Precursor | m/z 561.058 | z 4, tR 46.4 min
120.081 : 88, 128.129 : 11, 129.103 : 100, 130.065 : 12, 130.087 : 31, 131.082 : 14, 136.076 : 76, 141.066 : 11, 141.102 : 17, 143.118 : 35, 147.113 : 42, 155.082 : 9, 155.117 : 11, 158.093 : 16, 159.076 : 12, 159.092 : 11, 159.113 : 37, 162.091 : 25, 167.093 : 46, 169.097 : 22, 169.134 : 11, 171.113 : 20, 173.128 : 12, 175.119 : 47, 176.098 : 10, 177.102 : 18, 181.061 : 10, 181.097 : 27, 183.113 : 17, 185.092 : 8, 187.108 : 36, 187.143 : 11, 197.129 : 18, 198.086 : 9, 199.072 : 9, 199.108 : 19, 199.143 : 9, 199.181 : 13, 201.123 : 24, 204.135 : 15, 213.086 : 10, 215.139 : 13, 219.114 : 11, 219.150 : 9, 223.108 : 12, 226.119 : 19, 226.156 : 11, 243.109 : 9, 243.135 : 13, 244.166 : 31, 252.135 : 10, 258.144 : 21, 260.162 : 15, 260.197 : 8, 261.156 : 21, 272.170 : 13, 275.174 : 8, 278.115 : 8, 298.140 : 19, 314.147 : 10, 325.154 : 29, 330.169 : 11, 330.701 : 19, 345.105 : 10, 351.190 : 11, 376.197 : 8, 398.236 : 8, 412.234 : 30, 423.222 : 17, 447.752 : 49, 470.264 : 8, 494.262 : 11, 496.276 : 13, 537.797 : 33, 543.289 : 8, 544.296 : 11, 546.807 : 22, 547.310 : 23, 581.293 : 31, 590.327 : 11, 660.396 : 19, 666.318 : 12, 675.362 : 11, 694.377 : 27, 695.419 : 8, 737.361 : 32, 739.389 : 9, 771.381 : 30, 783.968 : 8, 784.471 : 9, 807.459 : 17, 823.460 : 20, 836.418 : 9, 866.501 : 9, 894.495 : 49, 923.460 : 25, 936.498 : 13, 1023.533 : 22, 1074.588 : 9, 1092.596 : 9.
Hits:
* RH(+57.02)PVLYAPTILSVANQYNK (possible, 45%)
* (+57.02)-RHPVLYAPTILSVANQYNK (unlikely, 30%)
The fragments leave the site open.
Precursor neutral mass: 2240.203 Da
Peak identities (best match): 147.113 y(1) +K; 261.156 y(2) +N; 131.082 y(2)^2; 666.318 y(5) +NQY; 737.361 y(6) +A; 836.418 y(7) +V; 923.460 y(8) +S; 351.190 b(2) +RH(+57.02); 176.098 b(2)^2; 547.310 b(4) +PV; 660.396 b(5) +L; 330.701 b(5)^2; 823.460 b(6) +Y; 412.234 b(6)^2; 894.495 b(7) +A; 447.752 b(7)^2; 496.276 b(8)^2 +P; 1092.596 b(9) +T; 546.807 b(9)^2; 129.103 y(1)-H2O; 130.087 y(1)-NH3; 325.154 y(5)-NH3^2; 167.093 b(2)-H2O^2; 1074.588 b(9)-H2O; 537.797 b(9)-H2O^2; 866.501 a(7); 258.144 SVA internal; 314.147 ANQ internal; 136.076 imm(Y)

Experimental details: Peptides were generated by digestion with trypsin. Instrument = Q Exactive HF; fragmentation = HCD.